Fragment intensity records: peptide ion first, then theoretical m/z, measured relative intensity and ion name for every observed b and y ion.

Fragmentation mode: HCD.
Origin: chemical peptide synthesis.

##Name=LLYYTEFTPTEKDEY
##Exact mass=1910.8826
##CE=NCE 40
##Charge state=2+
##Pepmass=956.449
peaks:
182.081|118 <y1>;227.175|999 <b2>;390.239|151 <b3>;554.246|392 <y4>
683.288|127 <y5>;784.336|52 <y6>;881.389|312 <y7>;982.436|59 <y8>
END

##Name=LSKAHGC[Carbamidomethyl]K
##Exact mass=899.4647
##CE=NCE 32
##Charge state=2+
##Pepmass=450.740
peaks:
147.113|999 <y1>;201.123|984 <b2>;364.165|891 <y3>;394.198|584 <y7^2>
572.261|671 <y5>;700.356|601 <y6>;787.388|923 <y7>
END

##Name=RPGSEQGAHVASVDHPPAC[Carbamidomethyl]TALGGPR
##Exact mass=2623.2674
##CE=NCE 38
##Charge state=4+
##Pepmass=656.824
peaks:
175.119|180 <y1>;356.672|136 <b7^2>;386.215|79 <y4>;460.720|726 <b9^2>
500.256|234 <y10^2>;510.247|407 <b15^3>;510.254|407 <b10^2>;527.257|118 <b5>
545.773|237 <b11^2>;548.782|999 <y11^2>;655.316|67 <b6>;671.383|137 <y7>
696.337|404 <b14^2>;712.337|187 <b7>;767.875|70 <y15^2>;783.374|744 <b8>
803.394|107 <y16^2>;831.414|282 <y8>;902.451|312 <y9>;920.433|139 <b9>
999.504|863 <y10>;1096.557|574 <y11>;1233.616|62 <y12>;1391.666|216 <b14>
END